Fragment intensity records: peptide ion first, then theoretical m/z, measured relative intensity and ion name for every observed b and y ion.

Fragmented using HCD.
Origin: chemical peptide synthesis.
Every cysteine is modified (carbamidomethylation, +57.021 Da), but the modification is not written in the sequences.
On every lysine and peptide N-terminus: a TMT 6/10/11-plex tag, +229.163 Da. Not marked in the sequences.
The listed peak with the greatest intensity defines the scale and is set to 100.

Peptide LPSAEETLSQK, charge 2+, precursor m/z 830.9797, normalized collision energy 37
343.254 100 b1
376.276 33 y1
440.307 4 b2
504.334 21 y2
527.339 7 b3
591.366 46 y3
598.376 7 b4
659.856 5 y10^2
704.450 19 y4
727.419 10 b5
805.498 20 y5
856.461 11 b6
934.541 13 y6
957.509 11 b7
1063.583 9 y7
1070.593 7 b8
1134.620 7 y8
1157.625 4 b9
1221.652 8 y9
1285.684 2 b10
1318.705 65 y10

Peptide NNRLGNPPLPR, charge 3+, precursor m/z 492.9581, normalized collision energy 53
175.119 54 y1
193.132 2 y3^2
241.658 3 y4^2
272.172 41 y2
290.184 2 y5^2
307.682 14 b3^2
344.213 29 b1
364.224 2 b4^2
385.256 8 y3
392.735 16 b5^2
449.756 100 b6^2
458.256 21 b2
482.309 35 y4
498.283 14 b7^2
546.809 1 b8^2
579.361 22 y5
614.357 1 b3
693.404 3 y6
750.426 8 y7
784.463 3 b5
863.510 3 y8
898.506 6 b6

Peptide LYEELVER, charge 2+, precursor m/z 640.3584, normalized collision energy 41
175.119 86 y1
304.162 9 y2
343.254 30 b1
403.230 7 y3
506.318 20 b2
516.314 24 y4
635.360 40 b3
645.357 19 y5
764.403 100 b4
774.399 9 y6
877.487 38 b5
937.463 24 y7
976.555 7 b6